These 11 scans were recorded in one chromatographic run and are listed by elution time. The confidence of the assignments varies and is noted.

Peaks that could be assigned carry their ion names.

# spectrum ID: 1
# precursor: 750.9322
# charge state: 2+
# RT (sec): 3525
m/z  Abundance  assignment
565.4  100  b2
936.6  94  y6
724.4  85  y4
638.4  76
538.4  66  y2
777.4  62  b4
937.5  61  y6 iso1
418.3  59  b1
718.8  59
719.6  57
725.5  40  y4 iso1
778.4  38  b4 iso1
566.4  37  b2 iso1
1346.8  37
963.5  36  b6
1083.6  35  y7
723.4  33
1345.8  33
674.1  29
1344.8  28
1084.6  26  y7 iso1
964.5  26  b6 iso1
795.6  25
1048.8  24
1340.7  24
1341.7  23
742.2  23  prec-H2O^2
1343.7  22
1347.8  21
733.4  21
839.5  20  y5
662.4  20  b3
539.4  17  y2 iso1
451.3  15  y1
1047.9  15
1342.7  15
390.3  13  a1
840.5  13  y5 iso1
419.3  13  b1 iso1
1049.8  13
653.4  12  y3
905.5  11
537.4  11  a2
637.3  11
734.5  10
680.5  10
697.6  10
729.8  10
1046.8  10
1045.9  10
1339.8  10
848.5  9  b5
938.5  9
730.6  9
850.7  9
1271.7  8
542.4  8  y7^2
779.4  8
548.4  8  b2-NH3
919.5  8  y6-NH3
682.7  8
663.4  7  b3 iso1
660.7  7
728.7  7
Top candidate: [TMTpro]-LFPN[Deamidated]ADSK[TMTpro] - 0.99
Error: +1.2 ppm | Protein's organism: Homo sapiens

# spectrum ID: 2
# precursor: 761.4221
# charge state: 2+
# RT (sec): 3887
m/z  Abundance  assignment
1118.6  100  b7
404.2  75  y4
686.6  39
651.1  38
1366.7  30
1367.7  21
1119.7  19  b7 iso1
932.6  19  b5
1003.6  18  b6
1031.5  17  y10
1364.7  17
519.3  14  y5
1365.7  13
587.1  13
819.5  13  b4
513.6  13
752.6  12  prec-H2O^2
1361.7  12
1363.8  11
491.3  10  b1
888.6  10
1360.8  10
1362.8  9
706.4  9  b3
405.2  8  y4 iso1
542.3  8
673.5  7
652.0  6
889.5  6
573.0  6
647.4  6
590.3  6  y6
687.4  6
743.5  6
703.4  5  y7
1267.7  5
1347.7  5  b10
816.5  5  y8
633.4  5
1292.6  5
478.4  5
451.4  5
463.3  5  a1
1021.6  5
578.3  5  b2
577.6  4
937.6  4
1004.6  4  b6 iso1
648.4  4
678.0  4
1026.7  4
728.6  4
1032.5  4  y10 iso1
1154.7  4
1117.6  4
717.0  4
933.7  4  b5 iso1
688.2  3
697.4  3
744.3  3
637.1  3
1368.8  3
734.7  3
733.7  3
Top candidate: [TMTpro]-WSQLLAN[Deamidated]SAAR - 0.95
Error: +1.6 ppm | Protein's organism: Homo sapiens

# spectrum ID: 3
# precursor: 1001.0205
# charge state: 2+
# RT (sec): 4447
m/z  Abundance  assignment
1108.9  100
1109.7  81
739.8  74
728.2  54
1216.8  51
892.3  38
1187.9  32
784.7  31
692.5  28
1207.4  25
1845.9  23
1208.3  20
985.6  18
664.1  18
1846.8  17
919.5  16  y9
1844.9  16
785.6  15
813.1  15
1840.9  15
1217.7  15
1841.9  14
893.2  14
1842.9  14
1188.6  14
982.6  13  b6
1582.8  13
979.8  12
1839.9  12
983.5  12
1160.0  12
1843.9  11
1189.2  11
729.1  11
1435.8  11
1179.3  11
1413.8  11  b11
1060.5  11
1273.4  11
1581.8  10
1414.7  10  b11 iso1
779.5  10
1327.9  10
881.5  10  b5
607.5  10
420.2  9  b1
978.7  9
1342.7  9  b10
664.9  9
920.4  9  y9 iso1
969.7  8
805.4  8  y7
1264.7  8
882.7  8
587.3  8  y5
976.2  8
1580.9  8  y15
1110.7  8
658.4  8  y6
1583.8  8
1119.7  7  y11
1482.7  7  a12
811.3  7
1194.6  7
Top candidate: [TMTpro]-DVTNFTVGGFAPMSPR as its M+1 isotope - 0.75; else anything else - 0.25

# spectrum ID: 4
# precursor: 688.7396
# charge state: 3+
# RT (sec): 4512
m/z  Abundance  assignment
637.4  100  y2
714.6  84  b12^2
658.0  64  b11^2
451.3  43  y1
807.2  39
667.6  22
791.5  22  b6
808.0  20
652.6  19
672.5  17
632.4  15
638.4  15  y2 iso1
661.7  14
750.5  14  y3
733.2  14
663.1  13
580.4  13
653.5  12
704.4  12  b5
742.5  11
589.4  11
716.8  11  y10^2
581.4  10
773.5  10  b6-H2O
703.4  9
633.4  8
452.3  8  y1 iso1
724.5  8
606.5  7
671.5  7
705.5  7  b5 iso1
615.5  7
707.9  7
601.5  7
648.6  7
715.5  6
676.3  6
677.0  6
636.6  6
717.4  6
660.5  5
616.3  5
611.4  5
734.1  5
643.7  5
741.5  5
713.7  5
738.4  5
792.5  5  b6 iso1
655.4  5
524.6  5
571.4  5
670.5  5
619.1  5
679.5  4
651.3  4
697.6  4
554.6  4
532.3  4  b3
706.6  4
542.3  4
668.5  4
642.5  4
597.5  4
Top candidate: [TMTpro]-AGVTASPPTDLIWK[TMTpro] - 0.99
Error: +2.8 ppm | Protein's organism: Homo sapiens

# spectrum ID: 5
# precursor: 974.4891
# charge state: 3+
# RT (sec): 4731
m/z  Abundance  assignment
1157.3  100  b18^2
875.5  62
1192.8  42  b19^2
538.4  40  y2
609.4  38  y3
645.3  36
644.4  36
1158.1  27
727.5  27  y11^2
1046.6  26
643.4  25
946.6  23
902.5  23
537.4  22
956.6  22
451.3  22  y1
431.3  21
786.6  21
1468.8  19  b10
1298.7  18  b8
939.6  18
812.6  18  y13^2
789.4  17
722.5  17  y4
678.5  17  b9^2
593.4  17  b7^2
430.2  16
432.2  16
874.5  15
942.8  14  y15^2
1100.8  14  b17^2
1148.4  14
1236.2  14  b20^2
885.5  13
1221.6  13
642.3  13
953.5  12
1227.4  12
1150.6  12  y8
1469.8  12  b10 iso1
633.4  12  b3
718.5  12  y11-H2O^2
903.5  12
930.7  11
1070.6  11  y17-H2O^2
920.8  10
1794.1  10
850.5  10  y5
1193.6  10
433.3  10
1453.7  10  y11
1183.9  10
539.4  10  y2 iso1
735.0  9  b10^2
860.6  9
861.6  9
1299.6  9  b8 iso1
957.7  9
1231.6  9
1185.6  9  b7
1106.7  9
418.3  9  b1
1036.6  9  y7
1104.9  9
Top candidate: [TMTpro]-ISQMC[Carbamidomethyl]NM[Oxidation]LGLGDMNADQLASK[TMTpro] - 0.50; else [TMTpro]-ISQM[Oxidation]C[Carbamidomethyl]NMLGLGDMNADQLASK[TMTpro] - 0.50
Protein's organism: Homo sapiens

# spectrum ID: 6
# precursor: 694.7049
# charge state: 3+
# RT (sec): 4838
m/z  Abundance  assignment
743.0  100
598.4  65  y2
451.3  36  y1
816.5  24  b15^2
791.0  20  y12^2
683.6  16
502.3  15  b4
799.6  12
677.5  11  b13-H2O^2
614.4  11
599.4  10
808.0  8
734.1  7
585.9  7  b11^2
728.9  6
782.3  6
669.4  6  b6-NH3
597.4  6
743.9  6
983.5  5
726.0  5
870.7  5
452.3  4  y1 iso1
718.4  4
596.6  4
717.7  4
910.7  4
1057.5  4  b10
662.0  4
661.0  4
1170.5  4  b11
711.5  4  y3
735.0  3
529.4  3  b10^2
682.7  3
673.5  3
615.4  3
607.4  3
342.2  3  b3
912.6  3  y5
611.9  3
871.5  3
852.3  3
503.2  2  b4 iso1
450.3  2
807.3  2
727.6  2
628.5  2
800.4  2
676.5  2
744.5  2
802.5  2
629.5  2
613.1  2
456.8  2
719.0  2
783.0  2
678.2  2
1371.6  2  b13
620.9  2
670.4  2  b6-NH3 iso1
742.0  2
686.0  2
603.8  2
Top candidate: NNLC[Carbamidomethyl]PSGSNIISNLFK[TMTpro] - 0.99
Error: +1.4 ppm | Protein's organism: Homo sapiens

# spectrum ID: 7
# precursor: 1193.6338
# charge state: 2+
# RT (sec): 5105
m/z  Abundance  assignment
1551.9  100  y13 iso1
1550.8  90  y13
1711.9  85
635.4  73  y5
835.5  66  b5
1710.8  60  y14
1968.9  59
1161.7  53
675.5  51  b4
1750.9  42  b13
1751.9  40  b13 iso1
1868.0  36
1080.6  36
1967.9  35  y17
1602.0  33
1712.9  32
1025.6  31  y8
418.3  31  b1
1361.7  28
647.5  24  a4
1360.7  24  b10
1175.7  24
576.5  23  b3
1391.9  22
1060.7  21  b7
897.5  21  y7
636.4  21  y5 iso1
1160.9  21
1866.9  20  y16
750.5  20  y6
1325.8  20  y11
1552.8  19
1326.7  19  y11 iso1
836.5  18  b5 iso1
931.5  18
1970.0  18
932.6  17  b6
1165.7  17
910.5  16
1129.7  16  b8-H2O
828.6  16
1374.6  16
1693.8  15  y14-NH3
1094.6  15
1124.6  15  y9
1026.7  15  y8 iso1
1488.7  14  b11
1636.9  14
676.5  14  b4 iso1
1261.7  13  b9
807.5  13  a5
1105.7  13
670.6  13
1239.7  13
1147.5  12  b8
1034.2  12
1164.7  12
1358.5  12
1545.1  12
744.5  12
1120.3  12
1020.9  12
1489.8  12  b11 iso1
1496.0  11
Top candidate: [TMTpro]-LTGVC[Carbamidomethyl]PQSNVQFDFLTVR as its M+1 isotope - 0.98
Protein's organism: Homo sapiens

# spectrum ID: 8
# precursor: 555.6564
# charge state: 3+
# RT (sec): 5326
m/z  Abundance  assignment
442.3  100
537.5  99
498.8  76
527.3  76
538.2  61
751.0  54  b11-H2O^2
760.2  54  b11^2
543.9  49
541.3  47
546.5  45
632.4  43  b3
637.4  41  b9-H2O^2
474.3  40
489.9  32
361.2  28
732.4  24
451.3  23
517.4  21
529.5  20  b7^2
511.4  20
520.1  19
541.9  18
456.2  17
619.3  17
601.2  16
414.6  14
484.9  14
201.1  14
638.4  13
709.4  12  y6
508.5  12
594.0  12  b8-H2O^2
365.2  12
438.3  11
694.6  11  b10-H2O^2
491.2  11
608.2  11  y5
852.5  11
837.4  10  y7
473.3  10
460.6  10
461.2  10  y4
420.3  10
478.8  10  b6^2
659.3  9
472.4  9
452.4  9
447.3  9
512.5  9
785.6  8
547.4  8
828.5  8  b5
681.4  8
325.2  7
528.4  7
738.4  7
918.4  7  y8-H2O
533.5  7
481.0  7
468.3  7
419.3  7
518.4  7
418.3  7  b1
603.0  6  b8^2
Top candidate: [TMTpro]-ITIPVQTFSNLQ - 0.90
Error: +0.2 ppm | Protein's organism: Homo sapiens

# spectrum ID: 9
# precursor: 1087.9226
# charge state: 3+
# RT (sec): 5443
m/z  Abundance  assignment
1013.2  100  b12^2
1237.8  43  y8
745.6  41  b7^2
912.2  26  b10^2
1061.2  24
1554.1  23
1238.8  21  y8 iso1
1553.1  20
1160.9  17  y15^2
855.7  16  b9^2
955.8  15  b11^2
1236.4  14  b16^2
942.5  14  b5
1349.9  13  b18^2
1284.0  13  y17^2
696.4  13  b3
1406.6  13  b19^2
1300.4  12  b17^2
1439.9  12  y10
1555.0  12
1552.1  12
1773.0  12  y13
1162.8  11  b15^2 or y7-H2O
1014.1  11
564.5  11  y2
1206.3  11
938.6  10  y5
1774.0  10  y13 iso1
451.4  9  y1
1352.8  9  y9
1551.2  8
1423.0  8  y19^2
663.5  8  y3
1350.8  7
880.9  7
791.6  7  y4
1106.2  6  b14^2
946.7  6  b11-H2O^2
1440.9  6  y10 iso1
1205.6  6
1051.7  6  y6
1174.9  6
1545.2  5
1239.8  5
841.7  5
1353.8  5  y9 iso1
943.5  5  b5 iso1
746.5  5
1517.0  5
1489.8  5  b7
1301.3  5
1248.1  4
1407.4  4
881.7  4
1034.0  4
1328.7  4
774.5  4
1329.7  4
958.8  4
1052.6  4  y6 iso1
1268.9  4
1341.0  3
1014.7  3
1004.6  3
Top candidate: [TMTpro]-IYDMDK[TMTpro]DGYISN[Deamidated]GELFQVLK[TMTpro] - 0.98
Error: -0.0 ppm

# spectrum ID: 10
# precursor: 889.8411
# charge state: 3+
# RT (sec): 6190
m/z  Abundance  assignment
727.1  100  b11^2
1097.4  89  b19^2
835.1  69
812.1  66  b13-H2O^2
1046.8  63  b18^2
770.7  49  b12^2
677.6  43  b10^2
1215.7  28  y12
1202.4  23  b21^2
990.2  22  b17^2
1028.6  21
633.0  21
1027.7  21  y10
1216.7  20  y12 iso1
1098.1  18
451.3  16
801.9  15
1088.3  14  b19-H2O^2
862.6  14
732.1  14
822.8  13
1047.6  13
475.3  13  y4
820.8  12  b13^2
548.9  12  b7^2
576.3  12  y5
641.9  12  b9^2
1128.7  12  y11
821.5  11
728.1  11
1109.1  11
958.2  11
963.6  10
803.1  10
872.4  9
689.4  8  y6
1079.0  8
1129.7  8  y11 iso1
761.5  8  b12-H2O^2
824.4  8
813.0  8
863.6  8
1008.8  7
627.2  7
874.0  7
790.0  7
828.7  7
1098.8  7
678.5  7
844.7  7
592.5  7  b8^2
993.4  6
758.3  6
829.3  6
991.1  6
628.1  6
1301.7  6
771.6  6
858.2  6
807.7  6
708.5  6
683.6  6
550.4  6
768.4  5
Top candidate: [TMTpro]-QNHVVDVSVAVSTPAGLITPIVF - 0.99
Error: +1.8 ppm | Protein's organism: Homo sapiens

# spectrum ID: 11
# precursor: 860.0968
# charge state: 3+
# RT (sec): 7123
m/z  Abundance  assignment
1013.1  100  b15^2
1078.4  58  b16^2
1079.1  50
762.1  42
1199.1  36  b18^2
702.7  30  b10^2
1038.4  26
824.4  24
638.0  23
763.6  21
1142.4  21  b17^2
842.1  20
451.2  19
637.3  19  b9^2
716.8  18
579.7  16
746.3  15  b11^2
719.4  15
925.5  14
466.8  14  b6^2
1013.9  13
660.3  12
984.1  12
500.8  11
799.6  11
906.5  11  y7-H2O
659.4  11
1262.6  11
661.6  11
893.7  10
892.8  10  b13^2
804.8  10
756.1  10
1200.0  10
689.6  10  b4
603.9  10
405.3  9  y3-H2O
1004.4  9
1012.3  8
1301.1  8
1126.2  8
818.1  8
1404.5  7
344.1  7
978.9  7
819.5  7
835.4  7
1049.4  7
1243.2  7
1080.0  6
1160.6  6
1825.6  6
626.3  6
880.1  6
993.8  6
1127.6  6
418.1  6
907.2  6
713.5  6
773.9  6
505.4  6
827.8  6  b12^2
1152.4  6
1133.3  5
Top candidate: [TMTpro]-GVDLDQLLDMSYEQLMQLY - 0.60; else anything else - 0.40

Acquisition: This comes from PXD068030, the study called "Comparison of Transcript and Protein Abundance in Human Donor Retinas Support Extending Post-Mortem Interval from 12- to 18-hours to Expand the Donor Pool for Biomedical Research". Species: Homo sapiens. The study tested whether extending the post-mortem interval from 12 to 18 hours changes transcript and protein abundance in human donor retinas. Paired eyes from 7 donors were used: the right eye retina was preserved at 12 hours and the left eye at 18 hours. Proteins were measured by TMTpro 16-plex quantitative proteomics, with all samples in one multiplex split into high-pH fractions. Sample conditions: material: retina (macular punch inferior to fovea); mixed in multiplex: post-mortem interval 12 h and 18 h, 7 donors; fraction: high pH fraction 30% acetonitrile. The peptides result from digestion with trypsin. Instrument used: Orbitrap Eclipse. Fragmentation used: CID. Fragment tolerance: 0.5 m/z.